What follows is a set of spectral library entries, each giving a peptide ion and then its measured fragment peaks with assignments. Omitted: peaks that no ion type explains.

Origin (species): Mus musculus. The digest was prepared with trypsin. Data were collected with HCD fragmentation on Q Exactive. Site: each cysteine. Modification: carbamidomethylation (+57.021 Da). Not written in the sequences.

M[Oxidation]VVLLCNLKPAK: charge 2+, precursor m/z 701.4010
#1 mz=129.1025 int=0.60 y1-H2O
#2 mz=130.0865 int=0.10 y1-NH3
#3 mz=133.0434 int=0.10 Imm-C(cam)
#4 mz=141.1027 int=0.10 internal-PA-CO
#5 mz=147.1131 int=0.22 y1
#6 mz=169.0972 int=0.12 internal-PA
#7 mz=183.1133 int=0.12 b2-CH4SO
#8 mz=185.1650 int=0.08 internal-VL-CO
#9 mz=199.1803 int=0.05 internal-LL-CO
#10 mz=200.1386 int=0.06 y2-H2O
#11 mz=201.1237 int=0.07 y2-NH3
#12 mz=213.1600 int=0.06 internal-VL
#13 mz=218.1501 int=0.09 y2
#14 mz=219.1164 int=1.00 a2
#15 mz=226.1552 int=0.05 internal-KP
#16 mz=227.1760 int=0.05 internal-LL
#17 mz=228.1351 int=0.07 internal-NL
#18 mz=247.1112 int=0.73 b2
#19 mz=274.1221 int=0.06 internal-LC
#20 mz=275.0803 int=0.09 internal-CN
#21 mz=282.1812 int=0.22 b3-CH4SO
#22 mz=315.2029 int=0.75 y3
#23 mz=318.1852 int=0.11 a3
#24 mz=346.1796 int=0.93 b3
#25 mz=388.1653 int=0.19 internal-LCN
#26 mz=395.2661 int=0.11 b4-CH4SO
#27 mz=443.2996 int=0.20 y4
#28 mz=459.2650 int=0.18 b4
#29 mz=472.2736 int=0.05 y8^2+
#30 mz=501.2497 int=0.18 internal-LLCN
#31 mz=516.2572 int=0.06 internal-CNLK
#32 mz=528.8161 int=0.04 y9^2+
#33 mz=572.3500 int=0.05 b5
#34 mz=578.3502 int=0.13 y10^2+
#35 mz=669.4037 int=0.22 precursor-CH4SO^2+
#36 mz=670.4280 int=0.07 y6
#37 mz=830.4579 int=0.36 y7
#38 mz=943.5393 int=0.46 y8
#39 mz=959.4976 int=0.06 b8
#40 mz=1056.6204 int=0.49 y9
#41 mz=1155.6938 int=0.39 y10
P(correct): 0.99

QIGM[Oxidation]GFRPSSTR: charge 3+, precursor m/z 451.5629
#1 mz=101.0714 int=0.07 a1
#2 mz=112.0872 int=0.05 Imm-R-NH3
#3 mz=120.0811 int=0.11 Imm-F
#4 mz=158.0925 int=0.04 y1-NH3
#5 mz=175.1190 int=0.29 y1
#6 mz=214.1551 int=0.23 a2
#7 mz=224.1393 int=0.10 b2-H2O
#8 mz=225.1230 int=0.07 b2-NH3
#9 mz=274.1458 int=0.04 y5^2+
#10 mz=352.1950 int=0.09 y6^2+
#11 mz=361.1971 int=0.03 internal-GFR
#12 mz=425.7304 int=0.06 y7^2+
#13 mz=429.1794 int=0.02 b4-NH3
#14 mz=445.5593 int=0.37 precursor-H2O^3+
#15 mz=454.2409 int=0.60 y8^2+
#16 mz=495.7583 int=0.08 y9-CH4SO^2+
#17 mz=524.2701 int=1.00 y10-CH4SO^2+
#18 mz=527.7552 int=0.03 y9^2+
#19 mz=547.2841 int=0.20 y5
#20 mz=556.2689 int=0.42 y10^2+
#21 mz=580.8124 int=0.09 y11-CH4SO^2+
#22 mz=612.8109 int=0.03 y11^2+
#23 mz=686.3576 int=0.03 y6-NH3
#24 mz=890.4431 int=0.03 y8-NH3
P(correct): 0.99